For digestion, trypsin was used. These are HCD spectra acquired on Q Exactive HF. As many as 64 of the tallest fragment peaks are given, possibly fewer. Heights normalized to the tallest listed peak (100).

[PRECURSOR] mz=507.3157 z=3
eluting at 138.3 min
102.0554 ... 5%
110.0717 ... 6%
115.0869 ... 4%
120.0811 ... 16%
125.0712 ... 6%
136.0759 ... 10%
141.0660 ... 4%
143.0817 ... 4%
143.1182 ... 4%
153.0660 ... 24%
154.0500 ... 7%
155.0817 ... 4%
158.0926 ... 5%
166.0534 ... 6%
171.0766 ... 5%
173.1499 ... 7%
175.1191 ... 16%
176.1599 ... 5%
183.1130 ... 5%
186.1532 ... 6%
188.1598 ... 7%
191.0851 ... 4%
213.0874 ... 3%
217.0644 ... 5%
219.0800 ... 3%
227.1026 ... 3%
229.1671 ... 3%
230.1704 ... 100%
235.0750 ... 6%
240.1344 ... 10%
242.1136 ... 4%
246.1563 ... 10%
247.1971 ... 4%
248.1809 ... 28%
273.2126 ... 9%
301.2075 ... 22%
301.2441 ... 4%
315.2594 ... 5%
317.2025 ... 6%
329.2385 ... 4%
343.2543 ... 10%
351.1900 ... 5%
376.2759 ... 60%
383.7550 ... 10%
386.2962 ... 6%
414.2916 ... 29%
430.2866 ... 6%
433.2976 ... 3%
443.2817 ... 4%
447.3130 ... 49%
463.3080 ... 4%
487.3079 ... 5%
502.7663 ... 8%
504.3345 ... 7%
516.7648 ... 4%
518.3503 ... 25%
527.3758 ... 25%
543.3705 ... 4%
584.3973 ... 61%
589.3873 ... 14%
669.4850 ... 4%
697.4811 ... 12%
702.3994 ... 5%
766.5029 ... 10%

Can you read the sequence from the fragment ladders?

With m/z 507.3157 and charge 3+, the precursor has a neutral mass of 1518.925 Da.

From the C-terminus, the y series, with water plus one proton (19.018) as its origin:
y1 376.2759: +357.2581 = K(+229.16)
y2 447.3130: +71.0371 = A
y3 518.3503: +71.0373 = A
y4 589.3873: +71.0370 = A
Delta (MH+ - last y): 930.55 = an unread stretch

Reading from the N-terminal end, the b series starts at a proton (1.007):
b1 301.2075: +300.2002 = A with the terminal +229.16
b2 414.2916: +113.0841 = L/I
b3 527.3758: +113.0842 = L/I
b4 584.3973: +57.0215 = G
b5 697.4811: +113.0838 = L/I

The complement of y 589.3873 lies 234.07 from b 697.4811: a gap that fits M(+15.99) + S (order open)

That gives [TMT6plex]-ALLGL{234.07}AAAK[TMT6plex]; these steps do not settle the rest. L is written for L/I.

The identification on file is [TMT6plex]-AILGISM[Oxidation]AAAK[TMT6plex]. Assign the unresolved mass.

Gap 234.07 -> SM[Oxidation] (234.067)
Total: 1518.921 Da calculated, 1518.925 Da from the precursor.

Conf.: secure
Peak identities:
y1 376.2759
y2 447.3130
y3 518.3503
y4 589.3873
b1 301.2075
b2 414.2916
b3 527.3758
b4 584.3973
b5 697.4811
y2-NH3 430.2866
b6-H2O 766.5029
a1 273.2126
a2 386.2962
a5 669.4850
internal AA-CO 115.0869
internal AA 143.0817
internal M[Oxidation]A-CO 191.0851
internal SM[Oxidation]-H2O 217.0644
internal M[Oxidation]A 219.0800
internal SM[Oxidation] 235.0750
intact tag 230.1704